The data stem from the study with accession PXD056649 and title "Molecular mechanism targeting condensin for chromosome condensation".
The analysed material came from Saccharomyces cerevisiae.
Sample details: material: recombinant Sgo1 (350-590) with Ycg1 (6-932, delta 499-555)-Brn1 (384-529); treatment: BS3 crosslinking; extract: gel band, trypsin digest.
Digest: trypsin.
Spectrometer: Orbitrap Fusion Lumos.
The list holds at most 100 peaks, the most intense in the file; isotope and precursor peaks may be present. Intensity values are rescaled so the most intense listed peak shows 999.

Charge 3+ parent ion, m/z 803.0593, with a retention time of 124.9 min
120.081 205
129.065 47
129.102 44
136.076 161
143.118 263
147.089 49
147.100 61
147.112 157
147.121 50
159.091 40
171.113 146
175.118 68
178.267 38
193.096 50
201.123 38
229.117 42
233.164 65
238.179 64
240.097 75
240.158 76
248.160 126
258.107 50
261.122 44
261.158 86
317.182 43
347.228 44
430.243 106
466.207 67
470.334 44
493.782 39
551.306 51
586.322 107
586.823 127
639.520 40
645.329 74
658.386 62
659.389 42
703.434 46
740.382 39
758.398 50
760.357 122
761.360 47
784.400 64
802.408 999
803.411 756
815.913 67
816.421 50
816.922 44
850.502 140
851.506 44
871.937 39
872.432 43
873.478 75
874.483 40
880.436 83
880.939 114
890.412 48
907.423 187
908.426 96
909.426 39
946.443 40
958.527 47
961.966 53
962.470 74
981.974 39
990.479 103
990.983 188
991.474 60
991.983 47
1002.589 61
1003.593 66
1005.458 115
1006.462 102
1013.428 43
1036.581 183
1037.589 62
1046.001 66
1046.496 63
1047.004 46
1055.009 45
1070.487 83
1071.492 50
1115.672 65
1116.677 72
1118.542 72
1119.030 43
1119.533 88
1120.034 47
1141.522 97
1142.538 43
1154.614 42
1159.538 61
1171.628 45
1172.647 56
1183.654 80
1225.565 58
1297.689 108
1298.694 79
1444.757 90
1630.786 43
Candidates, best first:
* AVEQGYEDAFNFWFDKLVTK [confident]
Mods: none | Chemical formula: C114H159N25O33 | Calculated monoisotopic mass: 2406.1532 Da | Protein: Condensin complex subunit 3 (YCG1, Q06680) | Position in protein: 45-64 | Protein's organism: Saccharomyces cerevisiae | Precursor neutral mass: 2406.156 Da
Matched peaks: 143.118 [a2], 120.081 [imm(F)], 990.983 [y16^2 M+1], 1036.581 [y8], 136.076 [imm(Y)], 147.112 [y1], 171.113 [b2], 850.502 [y7], 248.160 [y2], 880.939 [y14^2 M+1], 1297.689 [y10], 990.479 [y16^2], 1444.757 [y11], 1119.533 [y18^2 M+1], 880.436 [y14^2], 1183.654 [y9], 1298.694 [y10 M+1], 962.470 [y15^2 M+1], 815.913 [y13^2], 1046.001 [y17-NH3^2], 1046.496 [y17-NH3^2 M+1], 1037.589 [y8 M+1], 961.966 [y15^2], 758.398 [y12^2], 816.421 [y13^2 M+1], 1120.034 [y18^2 M+2], 703.434 [y6], 1047.004 [y17-NH3^2 M+2], 129.102 [y1-H2O], 347.228 [y3], 816.922 [y13^2 M+2], 851.506 [y7 M+1], 1119.030 [y18^2], 159.091 [imm(W)], 981.974 [y16-NH3^2]